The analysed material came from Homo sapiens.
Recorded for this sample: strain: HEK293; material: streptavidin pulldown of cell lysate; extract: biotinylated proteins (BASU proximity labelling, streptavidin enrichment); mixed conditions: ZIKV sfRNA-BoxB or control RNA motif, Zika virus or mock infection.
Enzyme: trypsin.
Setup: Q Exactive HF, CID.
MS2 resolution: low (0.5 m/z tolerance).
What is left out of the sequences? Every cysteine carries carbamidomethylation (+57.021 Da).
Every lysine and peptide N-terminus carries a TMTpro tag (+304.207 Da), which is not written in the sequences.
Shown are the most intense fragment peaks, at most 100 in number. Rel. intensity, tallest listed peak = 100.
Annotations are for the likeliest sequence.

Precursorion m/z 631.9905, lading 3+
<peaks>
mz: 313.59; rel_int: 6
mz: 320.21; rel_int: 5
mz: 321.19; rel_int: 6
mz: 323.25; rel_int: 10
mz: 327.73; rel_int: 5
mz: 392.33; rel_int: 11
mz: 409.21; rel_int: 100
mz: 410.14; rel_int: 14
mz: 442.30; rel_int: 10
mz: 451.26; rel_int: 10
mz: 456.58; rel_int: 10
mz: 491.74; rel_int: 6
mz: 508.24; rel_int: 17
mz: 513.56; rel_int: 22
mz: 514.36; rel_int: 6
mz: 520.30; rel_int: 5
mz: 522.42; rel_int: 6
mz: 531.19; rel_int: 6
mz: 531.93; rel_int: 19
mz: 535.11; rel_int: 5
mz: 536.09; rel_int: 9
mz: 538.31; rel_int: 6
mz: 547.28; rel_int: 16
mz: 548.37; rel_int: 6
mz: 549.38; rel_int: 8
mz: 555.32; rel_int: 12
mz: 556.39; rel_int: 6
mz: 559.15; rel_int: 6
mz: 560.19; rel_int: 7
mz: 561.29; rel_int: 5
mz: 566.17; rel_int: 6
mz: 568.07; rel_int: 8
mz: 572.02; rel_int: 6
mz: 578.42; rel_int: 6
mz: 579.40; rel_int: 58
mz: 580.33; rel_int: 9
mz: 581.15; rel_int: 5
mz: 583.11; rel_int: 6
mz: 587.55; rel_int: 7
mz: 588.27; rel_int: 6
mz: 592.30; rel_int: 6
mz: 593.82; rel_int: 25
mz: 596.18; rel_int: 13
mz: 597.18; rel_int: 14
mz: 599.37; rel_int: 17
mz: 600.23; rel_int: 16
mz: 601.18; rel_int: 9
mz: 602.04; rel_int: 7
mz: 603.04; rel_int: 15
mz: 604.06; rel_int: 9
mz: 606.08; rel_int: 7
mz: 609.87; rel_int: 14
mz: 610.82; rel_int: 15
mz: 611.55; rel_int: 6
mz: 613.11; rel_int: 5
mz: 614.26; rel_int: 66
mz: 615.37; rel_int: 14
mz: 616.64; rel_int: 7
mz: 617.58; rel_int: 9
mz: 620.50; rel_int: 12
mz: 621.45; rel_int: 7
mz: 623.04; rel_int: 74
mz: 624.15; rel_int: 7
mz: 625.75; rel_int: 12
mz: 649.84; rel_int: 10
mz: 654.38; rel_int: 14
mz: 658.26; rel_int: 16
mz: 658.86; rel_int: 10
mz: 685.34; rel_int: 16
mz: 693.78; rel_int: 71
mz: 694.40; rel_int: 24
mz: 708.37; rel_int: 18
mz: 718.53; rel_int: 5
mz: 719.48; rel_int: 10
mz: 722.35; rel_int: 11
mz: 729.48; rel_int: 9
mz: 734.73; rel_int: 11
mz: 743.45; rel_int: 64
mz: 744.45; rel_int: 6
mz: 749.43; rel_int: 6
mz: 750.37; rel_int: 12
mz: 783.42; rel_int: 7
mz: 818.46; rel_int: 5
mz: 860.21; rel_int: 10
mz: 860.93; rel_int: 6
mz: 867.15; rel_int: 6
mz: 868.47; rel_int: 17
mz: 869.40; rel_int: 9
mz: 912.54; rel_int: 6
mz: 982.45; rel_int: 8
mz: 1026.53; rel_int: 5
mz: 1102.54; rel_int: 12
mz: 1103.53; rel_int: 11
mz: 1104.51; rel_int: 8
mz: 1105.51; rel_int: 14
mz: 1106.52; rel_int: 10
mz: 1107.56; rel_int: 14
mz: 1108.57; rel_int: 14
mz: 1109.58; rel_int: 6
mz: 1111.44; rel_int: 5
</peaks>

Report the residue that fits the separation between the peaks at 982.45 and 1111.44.
The peaks are 128.99 apart, matching glutamate (E) with residue mass 129.04.

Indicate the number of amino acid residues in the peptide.
Length: 13 residues.

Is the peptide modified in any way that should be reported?
The answer is no.

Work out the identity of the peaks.
392.33 = b4^2, 409.21 = y3, 410.14 = y3 isotope, 442.30 = b1, 491.74 = y8^2, 508.24 = y4, 555.32 = b2, 579.40 = y5, 580.33 = y5 isotope, 593.82 = b7^2, 654.38 = b3, 658.26 = b8^2, 693.78 = b9^2, 708.37 = y6, 743.45 = b10^2, 783.42 = b4, 868.47 = y7, 869.40 = y7 isotope, 912.54 = b5, 982.45 = y8, 1026.53 = b6, 1111.44 = y9

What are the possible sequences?
HLVEENCEAVPHR
P(correct): 99%

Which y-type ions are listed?
y3, y4, y5, y6, y7, y8 and y9.

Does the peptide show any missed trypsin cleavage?
No site was missed.

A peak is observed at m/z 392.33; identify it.
mz=392.33; ion=b4^2; description=the first 4 residues (HLVE), charge 2+

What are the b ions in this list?
b1, b2, b3, b4, b5, b6, b7, b8, b9 and b10.